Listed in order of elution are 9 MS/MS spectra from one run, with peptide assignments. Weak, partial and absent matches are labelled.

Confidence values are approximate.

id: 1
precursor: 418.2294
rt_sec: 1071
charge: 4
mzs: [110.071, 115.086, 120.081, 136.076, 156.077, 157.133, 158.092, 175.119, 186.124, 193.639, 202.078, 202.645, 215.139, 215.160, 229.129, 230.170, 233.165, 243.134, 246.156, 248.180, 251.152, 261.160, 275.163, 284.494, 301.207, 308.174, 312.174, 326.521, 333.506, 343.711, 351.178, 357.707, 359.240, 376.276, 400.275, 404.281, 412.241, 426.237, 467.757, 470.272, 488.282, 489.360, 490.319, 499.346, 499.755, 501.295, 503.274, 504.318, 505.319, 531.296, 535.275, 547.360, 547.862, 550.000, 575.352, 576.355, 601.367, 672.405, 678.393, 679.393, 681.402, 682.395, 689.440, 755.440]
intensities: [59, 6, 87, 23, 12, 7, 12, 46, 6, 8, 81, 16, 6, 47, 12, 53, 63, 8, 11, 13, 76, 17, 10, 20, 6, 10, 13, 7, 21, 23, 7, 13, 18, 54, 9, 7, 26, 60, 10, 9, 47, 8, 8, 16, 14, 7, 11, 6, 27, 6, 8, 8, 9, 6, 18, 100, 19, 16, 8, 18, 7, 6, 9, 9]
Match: [TMT6plex]-RN[Deamidated]NVHM[Oxidation]AIEIAR - 98%
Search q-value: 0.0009
From protein: glutaryl-CoA dehydrogenase (ETF) (EU348_21360, A0A411DTB2)
Precursor neutral mass: 1668.888 Da
Peak annotations: 110.071 (imm H), 158.092 (y1-NH3), 175.119 (y1), 193.639 (b1 2+), 229.129 (y2-NH3), 230.170 (intact tag), 246.156 (y2), 251.152 (b2 2+), 284.494 (b5 3+), 308.174 (b3 2+), 333.506 (b6 3+), 351.178 (internal NVH), 357.707 (b4 2+), 359.240 (y3), 426.237 (b5 2+), 470.272 (y4-H2O), 488.282 (y4), 499.755 (b6 2+), 501.295 (b2), 535.275 (b7 2+), 601.367 (y5), 672.405 (y6), 755.440 (y7-CH4SO)

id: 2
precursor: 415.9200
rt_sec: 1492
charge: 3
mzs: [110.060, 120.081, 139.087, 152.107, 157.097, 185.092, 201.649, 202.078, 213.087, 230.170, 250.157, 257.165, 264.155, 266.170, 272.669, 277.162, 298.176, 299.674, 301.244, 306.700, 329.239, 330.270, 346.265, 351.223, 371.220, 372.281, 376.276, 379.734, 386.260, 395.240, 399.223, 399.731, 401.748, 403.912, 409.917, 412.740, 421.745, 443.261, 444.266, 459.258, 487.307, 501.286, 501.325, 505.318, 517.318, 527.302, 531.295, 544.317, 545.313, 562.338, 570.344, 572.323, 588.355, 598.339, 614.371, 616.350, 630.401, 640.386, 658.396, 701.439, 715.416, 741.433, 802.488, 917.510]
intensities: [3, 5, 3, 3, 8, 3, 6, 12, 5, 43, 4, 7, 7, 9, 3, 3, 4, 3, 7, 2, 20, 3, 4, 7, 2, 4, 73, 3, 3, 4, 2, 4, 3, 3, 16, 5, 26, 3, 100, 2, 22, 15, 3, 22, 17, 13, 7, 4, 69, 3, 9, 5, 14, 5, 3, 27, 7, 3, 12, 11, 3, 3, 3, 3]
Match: [TMT6plex]-VDTLT[Dehydrated]EK[TMT6plex] - 90%
Precursor neutral mass: 1244.738 Da
Peak annotations: 185.092 (internal T[Dehydrated]E-CO), 213.087 (internal T[Dehydrated]E), 230.170 (intact tag), 298.176 (internal TLT[Dehydrated]), 301.244 (a1), 329.239 (b1), 351.223 (y4 2+), 376.276 (y1), 401.748 (y5 2+), 409.917 (precursor-H2O 3+), 444.266 (b2), 459.258 (y6 2+), 487.307 (y2-H2O), 505.318 (y2), 517.318 (a3), 527.302 (b3-H2O), 545.313 (b3), 570.344 (y3-H2O), 588.355 (y3), 630.401 (a4), 640.386 (b4-H2O), 658.396 (b4), 701.439 (y4), 741.433 (b5), 802.488 (y5), 917.510 (y6)

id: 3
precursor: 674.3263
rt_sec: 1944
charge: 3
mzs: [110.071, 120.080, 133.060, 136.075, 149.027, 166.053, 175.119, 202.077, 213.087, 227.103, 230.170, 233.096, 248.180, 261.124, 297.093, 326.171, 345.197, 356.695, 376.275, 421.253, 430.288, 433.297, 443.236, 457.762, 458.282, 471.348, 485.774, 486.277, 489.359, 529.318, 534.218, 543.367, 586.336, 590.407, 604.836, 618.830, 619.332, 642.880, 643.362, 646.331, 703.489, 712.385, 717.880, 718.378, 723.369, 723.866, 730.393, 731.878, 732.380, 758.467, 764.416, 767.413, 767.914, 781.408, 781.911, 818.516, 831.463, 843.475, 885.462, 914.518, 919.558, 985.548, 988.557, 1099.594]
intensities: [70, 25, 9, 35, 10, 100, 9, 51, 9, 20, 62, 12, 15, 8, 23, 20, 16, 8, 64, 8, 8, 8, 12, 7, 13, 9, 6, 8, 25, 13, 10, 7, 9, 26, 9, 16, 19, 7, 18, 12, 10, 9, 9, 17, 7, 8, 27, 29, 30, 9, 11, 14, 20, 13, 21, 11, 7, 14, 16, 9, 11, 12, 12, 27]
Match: [TMT6plex]-DIANSIAANHPEVYMM[Oxidation] - 99%
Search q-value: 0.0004
Precursor neutral mass: 2019.957 Da
Peak annotations: 110.071 (imm H), 136.075 (imm Y), 166.053 (y1), 230.170 (intact tag), 233.096 (y2-CH4SO), 297.093 (y2), 326.171 (internal PEV), 345.197 (b1), 430.288 (a2), 458.282 (b2), 529.318 (b3), 618.830 (b10 2+), 619.332 (b10 2+ isotope), 643.362 (b4), 712.385 (b5-H2O), 723.369 (b12-NH3 2+), 723.866 (b12-NH3 2+ isotope), 730.393 (b5), 731.878 (b12 2+), 732.380 (b12 2+ isotope), 781.408 (b13 2+), 781.911 (b13 2+ isotope), 843.475 (b6), 914.518 (b7), 985.548 (b8), 1099.594 (b9)

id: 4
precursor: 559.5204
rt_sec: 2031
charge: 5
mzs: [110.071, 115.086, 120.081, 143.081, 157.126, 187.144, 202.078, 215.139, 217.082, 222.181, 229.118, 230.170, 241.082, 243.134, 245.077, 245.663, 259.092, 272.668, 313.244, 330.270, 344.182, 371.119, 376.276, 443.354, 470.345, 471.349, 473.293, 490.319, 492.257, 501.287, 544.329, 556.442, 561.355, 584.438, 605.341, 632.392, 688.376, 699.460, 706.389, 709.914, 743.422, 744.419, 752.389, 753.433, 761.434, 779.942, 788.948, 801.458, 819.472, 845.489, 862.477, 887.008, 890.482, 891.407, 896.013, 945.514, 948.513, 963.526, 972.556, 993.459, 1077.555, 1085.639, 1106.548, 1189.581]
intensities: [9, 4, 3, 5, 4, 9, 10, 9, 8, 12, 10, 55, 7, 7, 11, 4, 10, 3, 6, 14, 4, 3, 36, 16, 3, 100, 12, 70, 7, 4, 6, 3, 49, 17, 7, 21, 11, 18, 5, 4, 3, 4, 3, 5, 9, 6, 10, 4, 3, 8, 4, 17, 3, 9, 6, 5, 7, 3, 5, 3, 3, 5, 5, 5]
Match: K[TMT6plex]LIDESGLPVHSAITLEEAANK[TMT6plex] - 90% or [TMT6plex]-KLIDESGLPVHSAITLEEAANK[TMT6plex] - 5%
Too few site-determining ions to place the modification firmly.
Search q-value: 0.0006
Precursor neutral mass: 2792.566 Da
Peak annotations under the best match: 110.071 (imm H), 115.086 (internal AA-CO), 143.081 (internal AA), 187.144 (internal IT-CO), 215.139 (internal IT), 217.082 (internal ES), 229.118 (internal ID), 230.170 (intact tag), 241.082 (internal EE-H2O), 243.134 (internal LE), 245.077 (internal DE), 245.663 (y2 2+), 259.092 (internal EE), 272.668 (y3-NH3 2+), 330.270 (a1), 344.182 (internal TLE), 376.276 (y1), 443.354 (a2), 471.349 (b2), 473.293 (y2-NH3), 490.319 (y2), 492.257 (internal PVHSA), 544.329 (y3-NH3), 556.442 (a3), 561.355 (y3), 584.438 (b3), 605.341 (internal PVHSAI), 632.392 (y4), 699.460 (b4), 709.914 (b11 2+), 743.422 (y5-H2O), 753.433 (b12 2+), 761.434 (y5), 779.942 (b13-H2O 2+), 788.948 (b13 2+), 845.489 (b14 2+), 887.008 (b15-H2O 2+), 890.482 (y6), 896.013 (b15 2+), 972.556 (b7), 1085.639 (b8)

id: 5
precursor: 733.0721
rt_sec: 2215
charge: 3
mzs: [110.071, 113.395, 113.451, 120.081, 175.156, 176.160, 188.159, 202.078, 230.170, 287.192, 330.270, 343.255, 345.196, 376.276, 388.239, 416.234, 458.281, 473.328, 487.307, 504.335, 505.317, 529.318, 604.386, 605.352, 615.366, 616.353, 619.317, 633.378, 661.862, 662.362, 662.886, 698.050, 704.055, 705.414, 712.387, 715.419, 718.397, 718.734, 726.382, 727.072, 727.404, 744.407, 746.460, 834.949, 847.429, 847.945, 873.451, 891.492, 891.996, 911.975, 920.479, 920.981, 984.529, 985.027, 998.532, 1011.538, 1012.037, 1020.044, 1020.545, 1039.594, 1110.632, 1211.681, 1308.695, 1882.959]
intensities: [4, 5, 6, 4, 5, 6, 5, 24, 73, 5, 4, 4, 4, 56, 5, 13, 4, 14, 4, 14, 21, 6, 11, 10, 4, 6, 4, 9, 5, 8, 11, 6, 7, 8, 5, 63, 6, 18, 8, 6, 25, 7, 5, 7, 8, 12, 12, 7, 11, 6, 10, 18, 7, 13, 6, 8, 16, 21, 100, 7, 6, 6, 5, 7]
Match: no reliable match
Precursor neutral mass: 2196.194 Da

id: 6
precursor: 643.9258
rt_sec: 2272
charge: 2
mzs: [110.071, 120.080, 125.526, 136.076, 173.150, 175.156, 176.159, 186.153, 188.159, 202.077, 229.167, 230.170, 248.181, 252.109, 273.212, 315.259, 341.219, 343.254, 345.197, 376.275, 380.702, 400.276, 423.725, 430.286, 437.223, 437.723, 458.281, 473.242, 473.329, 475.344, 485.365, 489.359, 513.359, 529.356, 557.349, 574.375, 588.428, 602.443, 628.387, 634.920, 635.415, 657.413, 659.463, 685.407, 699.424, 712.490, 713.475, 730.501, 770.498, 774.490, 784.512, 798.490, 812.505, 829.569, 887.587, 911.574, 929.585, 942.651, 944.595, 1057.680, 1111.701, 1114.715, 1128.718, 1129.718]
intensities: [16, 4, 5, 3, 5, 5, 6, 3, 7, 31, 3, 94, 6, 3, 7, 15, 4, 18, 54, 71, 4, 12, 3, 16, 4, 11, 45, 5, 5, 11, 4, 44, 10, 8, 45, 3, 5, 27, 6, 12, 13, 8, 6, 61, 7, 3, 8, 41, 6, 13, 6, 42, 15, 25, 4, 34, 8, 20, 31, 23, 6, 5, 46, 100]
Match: [TMT6plex]-DLVQILK[TMT6plex] - 85%
Precursor neutral mass: 1285.837 Da
Peak annotations: 230.170 (intact tag), 341.219 (internal LVQ), 345.197 (b1), 376.275 (y1), 430.286 (a2), 458.281 (b2), 489.359 (y2), 529.356 (a3), 557.349 (b3), 602.443 (y3), 634.920 (precursor-H2O 2+), 635.415 (precursor-NH3 2+), 657.413 (a4), 685.407 (b4), 712.490 (y4-H2O), 713.475 (y4-NH3), 730.501 (y4), 770.498 (a5), 798.490 (b5), 829.569 (y5), 911.574 (b6), 942.651 (y6)

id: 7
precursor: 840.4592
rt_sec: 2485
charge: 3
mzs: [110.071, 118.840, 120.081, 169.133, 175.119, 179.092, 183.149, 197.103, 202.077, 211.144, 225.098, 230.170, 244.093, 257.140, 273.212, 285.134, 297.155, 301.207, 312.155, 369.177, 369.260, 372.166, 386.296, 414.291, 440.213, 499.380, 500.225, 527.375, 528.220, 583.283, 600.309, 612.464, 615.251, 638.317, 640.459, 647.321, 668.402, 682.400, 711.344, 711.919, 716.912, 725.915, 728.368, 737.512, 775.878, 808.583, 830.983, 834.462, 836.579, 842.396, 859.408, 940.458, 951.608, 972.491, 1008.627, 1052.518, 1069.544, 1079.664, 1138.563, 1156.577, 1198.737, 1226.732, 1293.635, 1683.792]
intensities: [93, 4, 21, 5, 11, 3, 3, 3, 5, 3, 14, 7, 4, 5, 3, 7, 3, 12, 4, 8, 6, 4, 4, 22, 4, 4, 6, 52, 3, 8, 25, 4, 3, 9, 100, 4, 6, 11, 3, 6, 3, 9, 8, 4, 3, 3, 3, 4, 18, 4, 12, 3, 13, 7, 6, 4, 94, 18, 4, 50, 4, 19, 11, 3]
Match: [TMT6plex]-ALLLPVN[Deamidated]GAFHSPLMQPAQER - 99%
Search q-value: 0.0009
Precursor neutral mass: 2518.356 Da
Peak annotations: 110.071 (imm H), 120.081 (imm F), 175.119 (y1), 183.149 (internal LP-CO), 197.103 (internal HS-CO), 211.144 (internal LP), 225.098 (internal HS), 230.170 (intact tag), 244.093 (internal N[Deamidated]GA), 257.140 (internal FH-CO), 273.212 (a1), 285.134 (internal FH), 297.155 (internal QPA), 301.207 (b1), 312.155 (internal PVN[Deamidated]), 369.177 (internal PVN[Deamidated]G), 372.166 (internal FHS), 386.296 (a2), 414.291 (b2), 440.213 (internal PVN[Deamidated]GA), 499.380 (a3), 527.375 (b3), 583.283 (y5-NH3), 600.309 (y5), 612.464 (a4), 638.317 (y11-H2O 2+), 640.459 (b4), 647.321 (y11 2+), 682.400 (b11 2+), 711.344 (y6-NH3), 716.912 (b12-H2O 2+), 725.915 (b12 2+), 728.368 (y6), 737.512 (b5), 775.878 (y14-H2O 2+), 808.583 (a6), 830.983 (b14 2+), 834.462 (precursor-H2O 3+), 836.579 (b6), 842.396 (y15 2+), 859.408 (y7), 940.458 (y17 2+), 951.608 (b7), 972.491 (y8), 1008.627 (b8), 1052.518 (y9-NH3), 1069.544 (y9), 1079.664 (b9), 1138.563 (y10-H2O), 1156.577 (y10), 1198.737 (a10), 1226.732 (b10), 1293.635 (y11), 1683.792 (y15)

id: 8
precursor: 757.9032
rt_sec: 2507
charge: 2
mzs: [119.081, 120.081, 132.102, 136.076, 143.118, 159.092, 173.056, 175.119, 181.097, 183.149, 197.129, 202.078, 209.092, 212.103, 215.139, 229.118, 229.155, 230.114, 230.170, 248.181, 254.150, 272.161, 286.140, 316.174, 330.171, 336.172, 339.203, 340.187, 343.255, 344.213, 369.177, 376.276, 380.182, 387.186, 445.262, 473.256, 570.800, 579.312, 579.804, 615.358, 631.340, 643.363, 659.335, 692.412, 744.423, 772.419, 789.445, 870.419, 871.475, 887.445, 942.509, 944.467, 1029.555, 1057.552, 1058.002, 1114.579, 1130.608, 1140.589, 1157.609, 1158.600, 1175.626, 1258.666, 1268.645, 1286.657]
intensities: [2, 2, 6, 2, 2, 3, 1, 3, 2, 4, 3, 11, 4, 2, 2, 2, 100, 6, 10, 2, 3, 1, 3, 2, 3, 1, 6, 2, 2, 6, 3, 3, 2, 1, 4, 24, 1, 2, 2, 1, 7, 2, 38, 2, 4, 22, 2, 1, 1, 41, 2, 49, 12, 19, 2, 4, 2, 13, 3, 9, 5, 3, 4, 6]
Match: [TMT6plex]-NEWIDGLTQPL - 99%
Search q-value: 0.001
From protein: chorismate mutase (EU348_21155, A0A411DT62)
Precursor neutral mass: 1513.792 Da
Peak annotations: 132.102 (y1), 159.092 (imm W), 173.056 (internal DG), 197.129 (internal LT-H2O), 212.103 (internal TQ-H2O), 215.139 (internal LT), 229.118 (internal ID), 229.155 (y2), 230.114 (internal TQ), 230.170 (intact tag), 254.150 (internal GLT-H2O), 272.161 (internal GLT), 286.140 (internal IDG), 339.203 (y3-H2O), 340.187 (y3-NH3), 344.213 (b1), 387.186 (internal DGLT), 445.262 (a2), 473.256 (b2), 631.340 (a3), 659.335 (b3), 744.423 (a4), 772.419 (b4), 870.419 (b5-NH3), 887.445 (b5), 944.467 (b6), 1029.555 (a7), 1057.552 (b7), 1130.608 (a8), 1140.589 (b8-H2O), 1158.600 (b8), 1258.666 (a9), 1268.645 (b9-H2O), 1286.657 (b9)

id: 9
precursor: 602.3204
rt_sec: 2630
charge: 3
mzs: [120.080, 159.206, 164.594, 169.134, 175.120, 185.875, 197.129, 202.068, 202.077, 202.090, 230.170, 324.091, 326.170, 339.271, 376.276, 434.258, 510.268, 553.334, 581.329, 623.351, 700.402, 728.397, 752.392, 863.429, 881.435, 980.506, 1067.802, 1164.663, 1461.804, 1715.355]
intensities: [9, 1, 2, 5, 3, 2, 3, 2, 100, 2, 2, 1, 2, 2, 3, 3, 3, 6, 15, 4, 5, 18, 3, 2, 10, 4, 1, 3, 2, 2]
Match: [TMT6plex]-FGFFPVEELSTFR - 99%
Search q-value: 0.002
From protein: Transketolase (EU348_15280, A0A411DQ28)
Precursor neutral mass: 1803.939 Da
Peak annotations: 120.080 (imm F), 175.120 (y1), 230.170 (intact tag), 326.170 (internal PVE), 434.258 (b2), 510.268 (y4), 553.334 (a3), 581.329 (b3), 623.351 (y5), 700.402 (a4), 728.397 (b4), 752.392 (y6), 863.429 (y7-H2O), 881.435 (y7), 980.506 (y8)

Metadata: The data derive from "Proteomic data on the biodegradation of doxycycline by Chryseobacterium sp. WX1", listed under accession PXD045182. The analysed material came from Chryseobacterium sp. P567. Protease used: trypsin. MS instrument: Orbitrap Exploris 480 | fragmentation: HCD.